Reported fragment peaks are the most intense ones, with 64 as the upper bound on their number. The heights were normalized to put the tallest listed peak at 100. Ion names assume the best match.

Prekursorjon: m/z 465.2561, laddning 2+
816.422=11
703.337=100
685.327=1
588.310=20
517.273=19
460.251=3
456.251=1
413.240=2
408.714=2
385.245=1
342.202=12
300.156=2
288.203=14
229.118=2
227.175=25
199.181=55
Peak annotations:
288.203  y2 +LR
460.251  y4 +GD
517.273  y5 +G
588.310  y6 +A
703.337  y7 +D
816.422  y8 +L
408.714  y8^2
227.175  b2 +LL
342.202  b3 +D
413.240  b4 +A
685.327  y7-18
199.181  a2
385.245  a4
456.251  precursor-18^2
229.118  int(LD)
300.156  int(LDA)
Ranking: {"LLDAGGDLR": "firm"}
Modifications: none | Chemical formula: C39H68N12O14 | Calculated monoisotopic mass: 928.4978 Da | Intensity explained: 100% | Measured neutral mass: 928.498 Da

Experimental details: Sample conditions: run type: standard. Fragmentation technique: HCD. No biological sample was used; the peptides were synthesised.